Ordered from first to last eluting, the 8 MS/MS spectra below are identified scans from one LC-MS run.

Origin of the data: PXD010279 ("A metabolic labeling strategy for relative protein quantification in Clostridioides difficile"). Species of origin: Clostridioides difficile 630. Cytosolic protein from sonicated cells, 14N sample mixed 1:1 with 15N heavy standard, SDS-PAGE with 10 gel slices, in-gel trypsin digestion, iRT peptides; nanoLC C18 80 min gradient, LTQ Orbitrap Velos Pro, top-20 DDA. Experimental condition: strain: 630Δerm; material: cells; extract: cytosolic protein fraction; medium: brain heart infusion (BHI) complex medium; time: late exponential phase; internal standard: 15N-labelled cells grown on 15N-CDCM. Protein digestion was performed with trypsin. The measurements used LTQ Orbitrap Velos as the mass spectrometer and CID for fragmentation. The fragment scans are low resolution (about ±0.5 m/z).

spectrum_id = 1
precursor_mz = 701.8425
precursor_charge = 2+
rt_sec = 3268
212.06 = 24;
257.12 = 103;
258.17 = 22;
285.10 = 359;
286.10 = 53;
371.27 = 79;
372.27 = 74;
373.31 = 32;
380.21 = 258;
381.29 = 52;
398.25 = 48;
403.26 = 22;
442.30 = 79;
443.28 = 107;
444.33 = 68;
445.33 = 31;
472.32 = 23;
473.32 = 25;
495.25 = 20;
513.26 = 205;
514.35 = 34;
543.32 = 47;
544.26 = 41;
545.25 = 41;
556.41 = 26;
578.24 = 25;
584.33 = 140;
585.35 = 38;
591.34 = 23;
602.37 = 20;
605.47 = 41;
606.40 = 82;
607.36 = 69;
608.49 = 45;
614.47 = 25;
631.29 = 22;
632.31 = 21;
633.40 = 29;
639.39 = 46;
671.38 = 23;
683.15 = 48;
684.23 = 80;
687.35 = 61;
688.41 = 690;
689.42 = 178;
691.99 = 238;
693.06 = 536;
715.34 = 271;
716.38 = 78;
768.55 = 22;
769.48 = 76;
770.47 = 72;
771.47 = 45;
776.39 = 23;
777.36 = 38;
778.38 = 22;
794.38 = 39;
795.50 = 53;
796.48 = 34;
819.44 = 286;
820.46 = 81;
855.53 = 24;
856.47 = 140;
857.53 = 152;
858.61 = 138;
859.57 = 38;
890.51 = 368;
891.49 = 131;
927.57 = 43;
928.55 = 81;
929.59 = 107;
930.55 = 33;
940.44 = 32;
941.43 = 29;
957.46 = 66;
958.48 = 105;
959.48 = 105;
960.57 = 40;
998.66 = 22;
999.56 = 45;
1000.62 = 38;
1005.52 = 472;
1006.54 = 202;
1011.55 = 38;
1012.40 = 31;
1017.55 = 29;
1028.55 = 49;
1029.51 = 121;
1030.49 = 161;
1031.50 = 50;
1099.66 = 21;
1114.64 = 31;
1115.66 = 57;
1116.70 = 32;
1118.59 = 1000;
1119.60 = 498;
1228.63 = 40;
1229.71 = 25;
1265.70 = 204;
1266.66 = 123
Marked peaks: y3 +VER (403.26), y5 +ST (591.34), y6 +P (688.41), y7 +M (819.44), y8 +A (890.51), y9 +D (1005.52), y10 +L (1118.59), y11 +F (1265.70), y11^2 (633.40), b2 +HF (285.10), b3 +L (398.25), b4 +D (513.26), b5 +A (584.33), b6 +M (715.34), b10 (1099.66), b11 +E (1228.63), y6-NH3 (671.38), b3-H2O (380.21), b4-H2O (495.25), b7-H2O (794.38), a2 (257.12), a5 (556.41), a6 (687.35), precursor-H2O^2 (693.06), b3-H2O iso1 (381.29), b4 iso1 (514.35), b5 iso1 (585.35), y6 iso1 (689.42), b6 iso1 (716.38), y7 iso1 (820.46), y8 iso1 (891.49), y9 iso1 (1006.54), y10 iso1 (1119.60), b11 iso1 (1229.71), y11 iso1 (1266.66)
Likeliest peptide: HFLDAMPSTVER
Certainty: near certain

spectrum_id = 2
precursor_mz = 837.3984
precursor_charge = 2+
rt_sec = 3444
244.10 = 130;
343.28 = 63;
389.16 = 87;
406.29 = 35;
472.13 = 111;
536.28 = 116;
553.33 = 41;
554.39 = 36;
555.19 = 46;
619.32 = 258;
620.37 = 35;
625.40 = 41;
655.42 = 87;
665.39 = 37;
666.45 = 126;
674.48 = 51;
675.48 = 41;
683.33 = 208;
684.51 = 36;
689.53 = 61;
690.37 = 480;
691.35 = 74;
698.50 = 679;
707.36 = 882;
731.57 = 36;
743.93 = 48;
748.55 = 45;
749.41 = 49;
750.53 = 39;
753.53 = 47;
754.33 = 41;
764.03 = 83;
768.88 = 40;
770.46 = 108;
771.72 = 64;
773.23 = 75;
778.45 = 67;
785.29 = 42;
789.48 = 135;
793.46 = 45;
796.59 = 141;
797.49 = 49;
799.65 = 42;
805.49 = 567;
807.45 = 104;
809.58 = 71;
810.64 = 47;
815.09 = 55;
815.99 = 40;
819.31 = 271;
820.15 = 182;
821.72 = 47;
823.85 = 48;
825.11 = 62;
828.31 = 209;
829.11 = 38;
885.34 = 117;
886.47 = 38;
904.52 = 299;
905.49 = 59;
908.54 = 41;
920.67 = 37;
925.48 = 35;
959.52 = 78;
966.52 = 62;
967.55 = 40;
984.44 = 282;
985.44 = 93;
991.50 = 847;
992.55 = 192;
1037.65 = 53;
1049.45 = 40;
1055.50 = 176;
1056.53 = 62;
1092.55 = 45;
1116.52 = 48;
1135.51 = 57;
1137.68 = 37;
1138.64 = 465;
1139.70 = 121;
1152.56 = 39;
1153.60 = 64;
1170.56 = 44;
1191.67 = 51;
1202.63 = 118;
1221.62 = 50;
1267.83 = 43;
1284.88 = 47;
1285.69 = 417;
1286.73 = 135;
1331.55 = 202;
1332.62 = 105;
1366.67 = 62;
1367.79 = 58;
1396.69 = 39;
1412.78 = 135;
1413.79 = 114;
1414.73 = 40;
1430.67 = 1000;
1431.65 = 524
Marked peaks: y2 +PK (244.10), y3 +V (343.28), y5 +M(ox)E (619.32), y6 +A (690.37), y7 +V (789.48), y8 +D (904.52), y9 +S (991.50), y10 +F (1138.64), y11 +M(ox) (1285.69), y12^2 +Q (707.36), y13^2 +I (764.03), b3 +FIQ (389.16), b4 +M(ox) (536.28), b5 +F (683.33), b6 +S (770.46), b7 +D (885.34), b8 +V (984.44), b9 +A (1055.50), b10 +M(ox) (1202.63), b11 +E (1331.55), b12 +V (1430.67), y12-NH3 (1396.69), y12-H2O^2 (698.50), b5-H2O (665.39), b5-NH3 (666.45), b8-H2O (966.52), a5 (655.42), precursor-H2O^2 (828.31), y5 iso1 (620.37), b5 iso1 (684.51), y6 iso1 (691.35), y8 iso1 (905.49), b8 iso1 (985.44), y9 iso1 (992.55), b9 iso1 (1056.53), y10 iso1 (1139.70), y11 iso1 (1286.73), b11 iso1 (1332.62), b12 iso1 (1431.65)
Likeliest peptide: FIQM(ox)FSDVAM(ox)EVPK
Certainty: near certain

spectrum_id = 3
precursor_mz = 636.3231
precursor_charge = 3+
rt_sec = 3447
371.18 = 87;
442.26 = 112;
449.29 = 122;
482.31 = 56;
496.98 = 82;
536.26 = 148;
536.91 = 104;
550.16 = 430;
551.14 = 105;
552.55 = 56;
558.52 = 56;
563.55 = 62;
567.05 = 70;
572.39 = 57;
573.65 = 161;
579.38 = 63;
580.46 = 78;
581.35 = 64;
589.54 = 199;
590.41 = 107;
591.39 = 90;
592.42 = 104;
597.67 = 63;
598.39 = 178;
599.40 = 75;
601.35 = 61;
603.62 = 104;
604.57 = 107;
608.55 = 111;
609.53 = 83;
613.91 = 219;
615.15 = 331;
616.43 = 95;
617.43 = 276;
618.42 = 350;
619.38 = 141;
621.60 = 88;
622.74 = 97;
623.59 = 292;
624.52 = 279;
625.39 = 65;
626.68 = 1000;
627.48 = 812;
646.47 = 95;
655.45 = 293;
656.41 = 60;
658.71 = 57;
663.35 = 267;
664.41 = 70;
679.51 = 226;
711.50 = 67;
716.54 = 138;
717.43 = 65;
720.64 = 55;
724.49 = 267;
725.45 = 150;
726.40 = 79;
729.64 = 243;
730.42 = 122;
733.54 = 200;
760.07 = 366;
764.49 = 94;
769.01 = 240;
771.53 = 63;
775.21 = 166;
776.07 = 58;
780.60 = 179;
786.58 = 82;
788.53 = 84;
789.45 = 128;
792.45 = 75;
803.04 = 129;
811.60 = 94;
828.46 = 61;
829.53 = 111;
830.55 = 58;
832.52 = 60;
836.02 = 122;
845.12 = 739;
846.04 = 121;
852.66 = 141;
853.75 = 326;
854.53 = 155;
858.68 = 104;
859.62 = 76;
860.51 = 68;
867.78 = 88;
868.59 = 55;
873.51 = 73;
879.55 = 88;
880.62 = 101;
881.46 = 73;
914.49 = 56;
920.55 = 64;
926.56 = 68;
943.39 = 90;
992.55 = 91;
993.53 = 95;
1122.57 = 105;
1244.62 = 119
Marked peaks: y4 (449.29), y5 +T (550.16), y6 +I (663.35), y7 +E (792.45), y8 +S (879.55), y9 +N (993.53), y13^2 (655.45), y15^2 +GV (733.54), y16^2 +A (769.01), y18^2 +GL (853.75), b4 (371.18), b5 +A (442.26), b7 +GV (598.39), b9 +MG (786.58), b11 +GA (914.49), b13^2 +NS (558.52), b14 +E (1244.62), b14^2 (622.74), b15^2 +I (679.51), y16-H2O^2 (760.07), y18-H2O^2 (845.12), y5 iso1 (551.14), b7 iso1 (599.40), y6 iso1 (664.41)
Likeliest peptide: SLGLAGVMGGANSEITSNTK
Certainty: near certain

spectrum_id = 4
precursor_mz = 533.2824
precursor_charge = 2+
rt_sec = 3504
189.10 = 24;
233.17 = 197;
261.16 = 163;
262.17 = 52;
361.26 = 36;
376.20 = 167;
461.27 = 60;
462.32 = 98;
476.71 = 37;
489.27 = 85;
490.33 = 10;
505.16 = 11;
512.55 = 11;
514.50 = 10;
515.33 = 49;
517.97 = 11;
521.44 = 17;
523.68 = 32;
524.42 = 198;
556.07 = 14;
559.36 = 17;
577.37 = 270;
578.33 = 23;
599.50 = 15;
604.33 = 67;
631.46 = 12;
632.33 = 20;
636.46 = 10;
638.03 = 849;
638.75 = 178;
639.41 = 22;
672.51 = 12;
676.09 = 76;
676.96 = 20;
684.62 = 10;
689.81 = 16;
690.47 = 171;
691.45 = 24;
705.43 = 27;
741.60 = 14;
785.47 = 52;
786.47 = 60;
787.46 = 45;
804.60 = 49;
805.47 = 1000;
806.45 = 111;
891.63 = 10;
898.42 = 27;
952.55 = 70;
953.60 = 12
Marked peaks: y2 +SR (262.17), y3 +V (361.26), y4 +T (462.32), y5 +D (577.37), y6 +L (690.47), y7 +D (805.47), y8 +F (952.55), y8^2 (476.71), b2 +LF (261.16), b3 +D (376.20), b4 +L (489.27), b5 +D (604.33), b6 +T (705.43), b7 +V (804.60), b7-H2O (786.47), a2 (233.17), a4 (461.27), precursor-H2O^2 (524.42), b4 iso1 (490.33), y5 iso1 (578.33), y6 iso1 (691.45), y7 iso1 (806.45), y8 iso1 (953.60)
Likeliest peptide: LFDLDTVSR
Certainty: near certain

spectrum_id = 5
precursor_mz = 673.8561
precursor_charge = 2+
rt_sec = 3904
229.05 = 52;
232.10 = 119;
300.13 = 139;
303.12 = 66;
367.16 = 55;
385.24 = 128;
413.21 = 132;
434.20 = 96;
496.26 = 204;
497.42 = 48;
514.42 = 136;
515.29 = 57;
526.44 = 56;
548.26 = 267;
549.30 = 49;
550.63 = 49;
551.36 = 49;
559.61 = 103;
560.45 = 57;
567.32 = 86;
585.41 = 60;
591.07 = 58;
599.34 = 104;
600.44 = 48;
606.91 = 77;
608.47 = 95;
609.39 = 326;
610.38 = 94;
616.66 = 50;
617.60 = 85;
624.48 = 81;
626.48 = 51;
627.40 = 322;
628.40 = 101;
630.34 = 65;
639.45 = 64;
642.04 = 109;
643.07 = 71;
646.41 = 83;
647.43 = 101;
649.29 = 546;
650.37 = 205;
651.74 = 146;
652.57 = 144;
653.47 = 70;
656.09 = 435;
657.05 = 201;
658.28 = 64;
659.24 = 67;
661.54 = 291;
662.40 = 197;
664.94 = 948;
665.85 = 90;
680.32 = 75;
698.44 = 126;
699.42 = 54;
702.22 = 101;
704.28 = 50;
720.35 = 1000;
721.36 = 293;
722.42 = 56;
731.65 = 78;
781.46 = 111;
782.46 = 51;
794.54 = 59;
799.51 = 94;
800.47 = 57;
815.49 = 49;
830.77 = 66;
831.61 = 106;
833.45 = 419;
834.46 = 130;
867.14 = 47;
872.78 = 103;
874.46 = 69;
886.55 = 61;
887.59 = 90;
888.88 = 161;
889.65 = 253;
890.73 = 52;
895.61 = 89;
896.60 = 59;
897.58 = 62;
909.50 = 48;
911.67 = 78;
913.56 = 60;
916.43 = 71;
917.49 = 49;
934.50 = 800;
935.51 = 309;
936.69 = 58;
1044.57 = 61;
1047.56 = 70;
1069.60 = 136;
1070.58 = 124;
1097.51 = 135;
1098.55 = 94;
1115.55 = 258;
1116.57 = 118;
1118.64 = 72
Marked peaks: y2 +GR (232.10), y3 +A (303.12), y4 +M (434.20), y5 +N (548.26), y6 +T (649.29), y7 +A (720.35), y8 +I (833.45), y9 +T (934.50), y10 +I (1047.56), y11 +A (1118.64), y12^2 +D (617.60), b2 +LD (229.05), b3 +A (300.13), b4 +I (413.21), b5 +T (514.42), b6 +I (627.40), b7 +A (698.44), b8 +T (799.51), b9 +N (913.56), b10 +M (1044.57), b11 +A (1115.55), y8-H2O (815.49), y9-H2O (916.43), b5-H2O (496.26), b6-H2O (609.39), b7-H2O (680.32), b8-H2O (781.46), b11-H2O (1097.51), a4 (385.24), a6 (599.34), precursor-H2O^2 (664.94), b5-H2O iso1 (497.42), b5 iso1 (515.29), y5 iso1 (549.30), b6-H2O iso1 (610.38), b6 iso1 (628.40), y6 iso1 (650.37), b7 iso1 (699.42), y7 iso1 (721.36), b8-H2O iso1 (782.46), b8 iso1 (800.47), y8 iso1 (834.46), y9 iso1 (935.51), b11 iso1 (1116.57)
Likeliest peptide: LDAITIATNMAGR
Certainty: near certain

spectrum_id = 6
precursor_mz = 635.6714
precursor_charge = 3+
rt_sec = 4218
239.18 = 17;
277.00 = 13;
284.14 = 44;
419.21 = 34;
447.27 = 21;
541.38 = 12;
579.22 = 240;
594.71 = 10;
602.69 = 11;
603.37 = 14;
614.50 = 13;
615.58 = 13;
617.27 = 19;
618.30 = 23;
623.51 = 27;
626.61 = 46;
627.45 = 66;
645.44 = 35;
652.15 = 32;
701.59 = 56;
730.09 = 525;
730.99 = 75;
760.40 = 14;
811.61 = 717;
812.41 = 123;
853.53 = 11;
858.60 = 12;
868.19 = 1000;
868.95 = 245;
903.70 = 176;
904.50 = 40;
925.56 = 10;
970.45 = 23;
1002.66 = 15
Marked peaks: y11^2 (652.15), y12^2 +V (701.59), y13^2 +G (730.09), y14^2 +Y (811.61), y15^2 +L (868.19), y15^3 (579.22), y16^2 +A (903.70), b3 +VAL (284.14), b4 +Y (447.27), a4 (419.21)
Likeliest peptide: VALYGVDALIEDKNEQK
Certainty: very likely

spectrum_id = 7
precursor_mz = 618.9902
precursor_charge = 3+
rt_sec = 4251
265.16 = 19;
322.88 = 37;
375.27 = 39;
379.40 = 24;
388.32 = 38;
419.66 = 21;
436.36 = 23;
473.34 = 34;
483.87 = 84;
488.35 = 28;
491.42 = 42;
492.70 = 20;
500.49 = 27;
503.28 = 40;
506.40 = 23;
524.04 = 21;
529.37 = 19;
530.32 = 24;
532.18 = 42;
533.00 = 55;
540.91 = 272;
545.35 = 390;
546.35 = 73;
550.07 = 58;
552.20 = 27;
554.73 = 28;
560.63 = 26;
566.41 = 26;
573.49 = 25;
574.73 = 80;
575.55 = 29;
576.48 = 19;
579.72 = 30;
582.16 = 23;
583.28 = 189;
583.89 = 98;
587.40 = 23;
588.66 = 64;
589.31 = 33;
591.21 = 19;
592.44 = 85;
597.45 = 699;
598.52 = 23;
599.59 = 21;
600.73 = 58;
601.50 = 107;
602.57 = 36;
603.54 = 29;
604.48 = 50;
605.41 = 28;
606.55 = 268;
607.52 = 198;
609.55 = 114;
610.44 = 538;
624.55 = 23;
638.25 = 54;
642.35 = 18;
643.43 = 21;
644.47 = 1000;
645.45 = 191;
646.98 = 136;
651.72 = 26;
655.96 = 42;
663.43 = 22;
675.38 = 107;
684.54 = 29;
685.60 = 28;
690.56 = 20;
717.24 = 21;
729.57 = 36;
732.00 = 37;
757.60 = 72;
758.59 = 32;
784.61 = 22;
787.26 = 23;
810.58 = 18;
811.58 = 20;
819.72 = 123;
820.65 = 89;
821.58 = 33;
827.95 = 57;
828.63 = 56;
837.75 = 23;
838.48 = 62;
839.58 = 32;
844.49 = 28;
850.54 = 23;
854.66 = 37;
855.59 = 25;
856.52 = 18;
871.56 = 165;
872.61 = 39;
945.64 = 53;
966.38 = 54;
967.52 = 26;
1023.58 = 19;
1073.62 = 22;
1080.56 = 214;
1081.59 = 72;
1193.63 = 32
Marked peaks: y3 +VEK (375.27), y4 +I (488.35), y5 +G (545.35), y6 +V (644.47), y7 +I (757.60), y8 +N (871.56), b5 (530.32), b10^2 (606.55), b8-H2O^2 (483.87), b9-H2O (1080.56), b9-H2O^2 (540.91), b10-H2O^2 (597.45), b11-H2O^2 (646.98), b6-H2O or b12-H2O^2 (675.38), y5 iso1 (546.35), y6 iso1 (645.45), y7 iso1 (758.59), y8 iso1 (872.61), b9-H2O iso1 (1081.59)
Likeliest peptide: EASNKYYQNIVGIVEK
Certainty: near certain

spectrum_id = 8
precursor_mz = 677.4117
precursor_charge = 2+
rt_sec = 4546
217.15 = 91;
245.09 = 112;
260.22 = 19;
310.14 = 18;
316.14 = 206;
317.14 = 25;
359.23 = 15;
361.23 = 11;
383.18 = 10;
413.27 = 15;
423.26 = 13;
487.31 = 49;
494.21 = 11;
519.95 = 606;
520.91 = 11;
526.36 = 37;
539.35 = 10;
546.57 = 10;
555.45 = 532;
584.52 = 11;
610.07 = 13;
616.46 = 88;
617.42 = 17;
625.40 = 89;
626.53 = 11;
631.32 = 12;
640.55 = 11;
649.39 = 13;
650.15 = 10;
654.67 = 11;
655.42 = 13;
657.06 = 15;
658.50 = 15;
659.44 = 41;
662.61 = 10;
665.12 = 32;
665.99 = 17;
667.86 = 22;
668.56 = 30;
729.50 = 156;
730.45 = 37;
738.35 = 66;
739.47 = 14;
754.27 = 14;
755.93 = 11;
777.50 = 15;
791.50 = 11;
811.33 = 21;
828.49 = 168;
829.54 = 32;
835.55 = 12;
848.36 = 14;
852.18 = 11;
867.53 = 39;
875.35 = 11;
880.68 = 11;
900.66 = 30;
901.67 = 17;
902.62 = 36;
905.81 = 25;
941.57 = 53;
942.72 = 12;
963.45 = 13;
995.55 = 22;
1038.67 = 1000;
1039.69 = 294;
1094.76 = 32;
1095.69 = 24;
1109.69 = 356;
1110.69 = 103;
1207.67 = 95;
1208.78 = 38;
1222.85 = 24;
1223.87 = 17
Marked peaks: y4 (487.31), y5 +E (616.46), y6 +L (729.50), y7 +V (828.49), y8 +I (941.57), y9 +P (1038.67), y9^2 (519.95), y10 +A (1109.69), y10^2 (555.45), y11 +L (1222.85), b2 +ML (245.09), b3 +A (316.14), b5 +PI (526.36), b6 +V (625.40), b7 +L (738.35), b8 +E (867.53), b9 +Q (995.55), b10 +V (1094.76), b11 +L (1207.67), a2 (217.15), precursor-H2O^2 (668.56), y5 iso1 (617.42), b6 iso1 (626.53), y6 iso1 (730.45), b7 iso1 (739.47), y7 iso1 (829.54), y8 iso1 (942.72), y9 iso1 (1039.69), b10 iso1 (1095.69), y10 iso1 (1110.69), b11 iso1 (1208.78), y11 iso1 (1223.87)
Likeliest peptide: MLAPIVLEQVLK
Certainty: near certain